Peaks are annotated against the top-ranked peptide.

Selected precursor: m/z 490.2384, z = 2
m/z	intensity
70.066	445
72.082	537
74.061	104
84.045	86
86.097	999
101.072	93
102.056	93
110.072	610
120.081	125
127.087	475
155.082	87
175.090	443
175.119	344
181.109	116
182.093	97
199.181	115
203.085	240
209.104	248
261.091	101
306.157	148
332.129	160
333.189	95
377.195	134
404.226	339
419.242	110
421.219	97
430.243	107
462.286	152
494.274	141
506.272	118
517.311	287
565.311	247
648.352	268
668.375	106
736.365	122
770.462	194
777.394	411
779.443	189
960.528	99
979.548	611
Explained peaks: {"y1": 175.119, "y3": 333.189, "y4": 404.226, "y5": 517.311, "y6": 648.352, "y7": 777.394, "b2": 203.085, "b3": 332.129, "a2": 175.090, "E-H2O immonium": 84.045, "L/I immonium": 86.097, "E immonium": 102.056}
Proposed peptides: {"AMEMIAASR": "99%"}
Modifications: none
Formula: C39H70N12O13S2
Calculated monoisotopic mass: 978.4627 Da
Matched intensity: 40%
Bond coverage: 6 of 8
Species: Streptomyces rimosus
Neutral mass: 978.462 Da
Residues whose order the peaks leave open: A1-M2, A7-S8

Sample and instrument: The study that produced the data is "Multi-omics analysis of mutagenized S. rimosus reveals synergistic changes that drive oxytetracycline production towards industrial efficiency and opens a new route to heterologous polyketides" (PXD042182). The sample originates from Streptomyces rimosus subsp. rimosus. Conditions of this sample: material: cells. The digest was prepared with trypsin. The mass spectrometer was Q Exactive HF. The peak lists were processed by MaxQuant, which moves fragments of known charge to their 1+ m/z.